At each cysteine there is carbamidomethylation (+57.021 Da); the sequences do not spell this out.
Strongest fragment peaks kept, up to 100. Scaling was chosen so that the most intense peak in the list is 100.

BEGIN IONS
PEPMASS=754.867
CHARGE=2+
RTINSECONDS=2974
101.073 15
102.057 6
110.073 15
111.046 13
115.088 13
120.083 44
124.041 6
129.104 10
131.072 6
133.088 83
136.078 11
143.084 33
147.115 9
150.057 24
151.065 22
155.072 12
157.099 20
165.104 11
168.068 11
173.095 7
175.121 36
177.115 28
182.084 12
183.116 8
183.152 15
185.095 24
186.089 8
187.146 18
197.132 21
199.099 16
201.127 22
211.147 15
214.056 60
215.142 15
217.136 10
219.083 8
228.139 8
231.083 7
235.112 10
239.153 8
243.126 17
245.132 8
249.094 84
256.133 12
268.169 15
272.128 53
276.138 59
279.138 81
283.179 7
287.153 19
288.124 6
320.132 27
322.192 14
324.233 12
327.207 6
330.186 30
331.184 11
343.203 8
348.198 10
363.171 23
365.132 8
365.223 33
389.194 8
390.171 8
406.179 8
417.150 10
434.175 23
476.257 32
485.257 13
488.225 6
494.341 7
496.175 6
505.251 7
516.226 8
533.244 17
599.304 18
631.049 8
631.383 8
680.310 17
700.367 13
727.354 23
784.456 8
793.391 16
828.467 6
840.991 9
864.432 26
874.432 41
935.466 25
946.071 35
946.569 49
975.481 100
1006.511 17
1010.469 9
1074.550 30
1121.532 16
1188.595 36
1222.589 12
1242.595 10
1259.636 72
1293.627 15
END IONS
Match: TM(ox)ANVTFQNYFR via the M+1 peak [90%]
PTMs: oxidation on M2 | Calculated monoisotopic mass: 1506.6925 Da | Share of listed intensity explained: 35% | Bond coverage: 9 of 11 | Precursor neutral mass: 1507.719 Da (M+1 peak) | Stretches of unproven order: T1-M2, F7-Q8
Fragment matches: 975.481 (y7); 249.094 (b2); 1259.636 (y10); 120.083 (immonium F); 874.432 (y6); 1188.595 (y9); 175.121 (y1); 476.257 (internal VTFQ); 330.186 (internal VTF-H2O); 1074.550 (y8); 320.132 (b3); 185.095 (b2-CH4SO); 434.175 (b4); 599.304 (y4); 533.244 (b5); 101.073 (immonium Q); 322.192 (y2); 485.257 (y3); 256.133 (b3-CH4SO); 136.078 (immonium Y); 417.150 (b4-NH3); 348.198 (internal VTF); 406.179 (a4); 231.083 (b2-H2O); 505.251 (a5)
Looks chimeric with: LTATDAAAINEFDR, 2+, precursor 754.38. Ions: 215.142 (b2); 680.310 (y5); 793.391 (y6); 864.432 (y7); 935.466 (y8); 1006.511 (y9); 1121.532 (y10); 1222.589 (y11); 1293.627 (y12)

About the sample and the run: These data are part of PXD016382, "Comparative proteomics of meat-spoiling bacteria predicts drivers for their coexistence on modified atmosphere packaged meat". Conditions of this sample: material: bacterial cells; medium: meat simulation medium; time: exponential growth phase. The protease here was trypsin. These are HCD spectra acquired on Q Exactive HF-X.